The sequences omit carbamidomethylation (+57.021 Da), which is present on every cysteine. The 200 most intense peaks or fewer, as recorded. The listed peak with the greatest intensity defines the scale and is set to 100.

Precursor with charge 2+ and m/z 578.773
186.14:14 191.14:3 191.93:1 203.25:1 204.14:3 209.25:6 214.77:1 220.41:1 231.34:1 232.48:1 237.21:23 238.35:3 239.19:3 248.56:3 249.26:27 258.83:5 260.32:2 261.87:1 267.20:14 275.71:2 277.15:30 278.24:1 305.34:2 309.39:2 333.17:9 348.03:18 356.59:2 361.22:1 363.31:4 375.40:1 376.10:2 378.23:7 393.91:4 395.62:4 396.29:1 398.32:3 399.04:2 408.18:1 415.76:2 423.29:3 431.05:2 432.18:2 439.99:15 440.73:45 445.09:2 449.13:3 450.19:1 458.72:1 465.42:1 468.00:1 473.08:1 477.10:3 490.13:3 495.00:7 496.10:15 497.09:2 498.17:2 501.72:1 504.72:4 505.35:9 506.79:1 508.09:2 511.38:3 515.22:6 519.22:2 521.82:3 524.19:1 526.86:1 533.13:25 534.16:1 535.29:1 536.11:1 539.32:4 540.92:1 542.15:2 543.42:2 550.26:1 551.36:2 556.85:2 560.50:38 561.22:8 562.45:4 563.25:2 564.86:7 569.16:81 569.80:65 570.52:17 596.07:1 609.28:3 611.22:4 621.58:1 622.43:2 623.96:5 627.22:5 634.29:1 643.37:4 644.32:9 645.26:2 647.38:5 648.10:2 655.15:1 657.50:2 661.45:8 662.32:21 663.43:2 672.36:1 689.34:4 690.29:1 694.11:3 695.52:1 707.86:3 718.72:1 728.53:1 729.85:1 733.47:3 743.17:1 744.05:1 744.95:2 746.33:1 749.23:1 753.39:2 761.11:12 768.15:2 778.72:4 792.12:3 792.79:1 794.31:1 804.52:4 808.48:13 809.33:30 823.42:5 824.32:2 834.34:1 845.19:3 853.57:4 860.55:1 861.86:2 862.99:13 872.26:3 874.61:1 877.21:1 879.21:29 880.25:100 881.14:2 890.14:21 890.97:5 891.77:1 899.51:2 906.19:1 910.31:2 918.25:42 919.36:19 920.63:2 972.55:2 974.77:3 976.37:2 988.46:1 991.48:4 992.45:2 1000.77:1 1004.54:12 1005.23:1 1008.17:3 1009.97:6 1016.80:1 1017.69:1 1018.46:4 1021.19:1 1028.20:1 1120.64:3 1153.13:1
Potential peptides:
- FEAFEHENK(+6.02)	very strong
Modifications: a heavy SILAC label on K9; Calculated mass: 1155.5292 Da; Matched intensity: 46%; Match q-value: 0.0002; Stretches of unproven order: none
Ion assignments:
249.26 → a2 or y2-18
267.20 → y2 or y4^2
277.15 → b2
348.03 → b3
440.73 → y7^2
477.10 → b4-18
495.00 → b4
496.10 → y8-18^2
505.35 → y8^2
515.22 → y4-18
533.13 → y4
534.16 → y4 isotope
569.80 → precursor-18^2
570.52 → precursor-17^2
644.32 → y5-18
645.26 → y5-18 isotope
662.32 → y5
663.43 → y5 isotope
761.11 → b6
809.33 → y6
872.26 → b7-18
880.25 → y7
881.14 → y7 isotope
890.14 → b7
890.97 → b7 isotope
1004.54 → b8

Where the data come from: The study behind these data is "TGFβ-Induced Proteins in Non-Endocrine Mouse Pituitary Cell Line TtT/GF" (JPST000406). The sample material stems from Mus musculus. Experimental condition: strain: TtT/GF; material: cultured cells; silac mix: vehicle (light) and TGFβ (heavy); fraction: fraction 5. The proteins underwent trypsin digestion. Acquisition instrument: LTQ Orbitrap. The fragment scans are low resolution (about ±0.5 m/z).